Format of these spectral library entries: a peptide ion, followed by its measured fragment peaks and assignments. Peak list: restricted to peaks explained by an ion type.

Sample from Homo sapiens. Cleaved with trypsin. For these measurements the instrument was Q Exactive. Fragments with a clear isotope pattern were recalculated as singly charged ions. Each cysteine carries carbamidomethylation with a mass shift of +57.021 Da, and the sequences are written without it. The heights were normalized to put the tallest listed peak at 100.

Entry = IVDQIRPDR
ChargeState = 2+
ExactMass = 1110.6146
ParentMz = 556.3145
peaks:
1. 112.0875|3 = imm. R-NH3
2. 175.1193|19 = y(1)
3. 185.1652|14 = a(2)
4. 213.1601|4 = b(2)
5. 244.0934|2 = internal DQ
6. 369.1884|1 = y(3)-H2O
7. 370.1728|1 = y(3)-NH3
8. 383.7194|1 = y(6)-H2O++
9. 387.1989|6 = y(3)
10. 456.2461|1 = b(4)
11. 526.2740|2 = y(4)-NH3
12. 639.3586|2 = y(5)-NH3
13. 725.4304|2 = b(6)
14. 767.4180|6 = y(6)-NH3
15. 784.4430|19 = y(6)
16. 881.4566|1 = y(7)-H2O
17. 882.4440|12 = y(7)-NH3
18. 899.4679|3 = y(7)
19. 937.5106|14 = b(8)
20. 981.5119|4 = y(8)-NH3
21. 998.5432|4 = y(8)
22. 1111.6235|100 = precursor
//
Posterior probability: 99%

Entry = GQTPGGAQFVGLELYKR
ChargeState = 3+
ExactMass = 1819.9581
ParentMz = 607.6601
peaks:
1. 101.0715|12 = imm. Q
2. 102.0554|11 = imm. E
3. 120.0810|42 = imm. F
4. 129.0654|14 = internal GA
5. 136.0756|35 = imm. Y
6. 155.0814|11 = internal PG
7. 158.0922|7 = a(2)
8. 169.0608|30 = b(2)-NH3
9. 175.1188|43 = y(1)
10. 186.0874|53 = b(2)
11. 212.1024|16 = internal PGG
12. 270.1078|9 = b(3)-NH3
13. 283.1387|17 = internal PGGA
14. 287.1346|14 = b(3)
15. 411.1976|12 = internal PGGAQ
16. 466.2769|9 = y(3)
17. 558.2663|12 = internal PGGAQF
18. 579.3582|16 = y(4)
19. 708.4031|26 = y(5)
20. 818.4479|9 = y(15)++
21. 821.4888|9 = y(6)
22. 878.5097|100 = y(7)
23. 977.5808|41 = y(8)
24. 1124.6472|23 = y(9)
25. 1252.6914|17 = y(10)
26. 1534.8353|57 = y(14)
//
Posterior probability: 99%

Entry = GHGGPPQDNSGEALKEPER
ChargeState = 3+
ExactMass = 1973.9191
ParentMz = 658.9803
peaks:
1. 101.0716|5 = imm. Q
2. 102.0556|7 = imm. E
3. 110.0717|15 = imm. H
4. 167.0930|37 = a(2)
5. 175.1193|30 = y(1)
6. 187.0717|5 = internal GE
7. 195.0879|100 = b(2)
8. 202.0822|2 = internal NS
9. 212.1030|5 = internal GGP
10. 226.1194|4 = internal PQ
11. 234.0979|9 = b(3)-H2O
12. 252.1075|22 = b(3)
13. 309.1299|16 = b(4)
14. 323.1717|5 = internal PPQ
15. 329.6787|8 = y(5)++
16. 341.1446|4 = internal PQD
17. 373.6644|2 = b(8)++
18. 401.2147|60 = y(3)
19. 406.1825|11 = b(5)
20. 438.1984|8 = internal PPQD
21. 503.2364|3 = b(6)
22. 512.2457|5 = y(4)-H2O
23. 530.2571|45 = y(4)
24. 552.2382|6 = internal PPQDN
25. 558.2902|2 = y(10)++
26. 631.2979|6 = b(7)
27. 639.9719|3 = y(18)+++
28. 746.3184|6 = b(8)
29. 771.4366|31 = y(6)
30. 824.8984|2 = y(15)-H2O++
31. 842.4734|41 = y(7)
32. 971.5107|8 = y(8)
33. 1028.5369|30 = y(9)
34. 1115.5686|18 = y(10)
35. 1204.4836|7 = b(13)
36. 1229.6172|13 = y(11)
37. 1344.6240|12 = y(12)
38. 1569.7523|33 = y(14)
39. 1666.8025|79 = y(15)
40. 1723.8279|7 = y(16)
41. 1780.8497|22 = y(17)
//
Posterior probability: 99%

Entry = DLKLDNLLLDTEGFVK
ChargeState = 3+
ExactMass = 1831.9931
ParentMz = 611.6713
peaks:
1. 120.0810|36 = imm. F
2. 129.1022|47 = y(1)-H2O
3. 147.1125|9 = y(1)
4. 199.1804|26 = internal LL-CO
5. 201.1236|11 = a(2)
6. 227.1756|10 = internal LL
7. 229.1189|9 = b(2)
8. 246.1813|13 = y(2)
9. 334.1405|7 = internal EGF
10. 343.1634|8 = internal LDN
11. 350.1862|8 = b(6)++
12. 393.2511|9 = y(3)
13. 403.1474|7 = internal DTEG
14. 450.2710|30 = y(4)
15. 567.3117|9 = b(5)-H2O
16. 680.3594|45 = y(6)
17. 682.3365|11 = b(6)-NH3
18. 699.3679|66 = b(6)
19. 795.3917|100 = y(7)
20. 812.4539|86 = b(7)
21. 890.4692|12 = y(8)-H2O
22. 908.4664|67 = y(8)
23. 925.5299|14 = b(8)
//
Posterior probability: 98%

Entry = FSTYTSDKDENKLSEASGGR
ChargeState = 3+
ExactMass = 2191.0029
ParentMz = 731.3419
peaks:
1. 120.0812|72 = imm. F
2. 136.0760|20 = imm. Y
3. 158.0927|3 = y(1)-NH3
4. 161.0918|2 = internal ST-CO
5. 171.0765|3 = internal ST-H2O
6. 175.1191|10 = y(1)
7. 189.0871|3 = internal ST
8. 207.1128|28 = a(2)
9. 217.0980|14 = b(2)-H2O
10. 235.1072|12 = b(2)
11. 237.1236|26 = internal TY-CO
12. 244.1295|3 = internal DK
13. 265.1188|13 = internal TY
14. 289.1621|3 = y(3)
15. 318.1453|25 = b(3)-H2O
16. 376.1945|11 = y(4)
17. 447.2315|27 = y(5)
18. 452.7462|2 = y(9)++
19. 576.2750|21 = y(6)
20. 631.8074|2 = y(12)++
21. 645.2946|3 = y(7)-H2O
22. 663.3070|100 = y(7)
23. 776.3912|62 = y(8)
24. 788.3730|3 = y(15)-NH3++
25. 838.8899|9 = y(16)-NH3++
26. 904.4879|4 = y(9)
27. 979.4547|10 = y(18)++
28. 1147.5627|7 = y(11)
29. 1390.6926|14 = y(13)
30. 1505.7148|8 = y(14)
31. 1592.7509|21 = y(15)
32. 1693.8008|49 = y(16)
33. 1856.8503|11 = y(17)
//
Posterior probability: 99%